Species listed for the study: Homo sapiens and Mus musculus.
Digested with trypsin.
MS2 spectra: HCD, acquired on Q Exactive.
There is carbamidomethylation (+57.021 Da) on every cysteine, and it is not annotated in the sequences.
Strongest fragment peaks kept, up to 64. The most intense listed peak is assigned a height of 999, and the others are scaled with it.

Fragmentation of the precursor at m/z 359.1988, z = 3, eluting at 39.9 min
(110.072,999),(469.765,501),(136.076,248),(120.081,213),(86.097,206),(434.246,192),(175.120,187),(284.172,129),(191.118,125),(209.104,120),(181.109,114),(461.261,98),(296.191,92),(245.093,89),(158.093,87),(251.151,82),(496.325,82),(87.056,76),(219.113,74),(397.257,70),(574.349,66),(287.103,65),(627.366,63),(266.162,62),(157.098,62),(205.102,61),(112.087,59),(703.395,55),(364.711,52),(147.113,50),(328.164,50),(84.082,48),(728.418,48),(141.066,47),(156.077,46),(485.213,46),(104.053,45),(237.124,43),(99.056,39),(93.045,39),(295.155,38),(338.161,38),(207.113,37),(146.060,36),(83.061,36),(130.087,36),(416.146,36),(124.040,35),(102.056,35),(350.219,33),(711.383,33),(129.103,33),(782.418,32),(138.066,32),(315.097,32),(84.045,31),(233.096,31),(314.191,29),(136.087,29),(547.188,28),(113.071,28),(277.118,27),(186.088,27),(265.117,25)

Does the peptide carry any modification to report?
Modifications to report: none.

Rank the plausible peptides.
HAFEIFRR
Est. probability: 98%
Other contenders: -

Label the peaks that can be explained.
84.05  Imm-E-H2O
86.10  Imm-L/I
102.06  Imm-E
110.07  Imm-H
112.09  Imm-R-NH3
120.08  Imm-F
158.09  y1-NH3
175.12  y1
181.11  a2
191.12  int AF-CO
209.10  b2
219.11  int AF
277.12  int FE
296.19  y4++
314.19  y2-NH3
338.16  b3-H2O
434.25  y6++
461.26  y3-NH3
469.77  y7++
485.21  b4
574.35  y4-NH3
703.40  y5-NH3
Apparently also in the isolation window: NAYTMVLHK, 3+, precursor 359.52. Ions: y1 147.11, b2 186.09, y2 284.17, y3 397.26, y4 496.33, y5 627.37, y6 728.42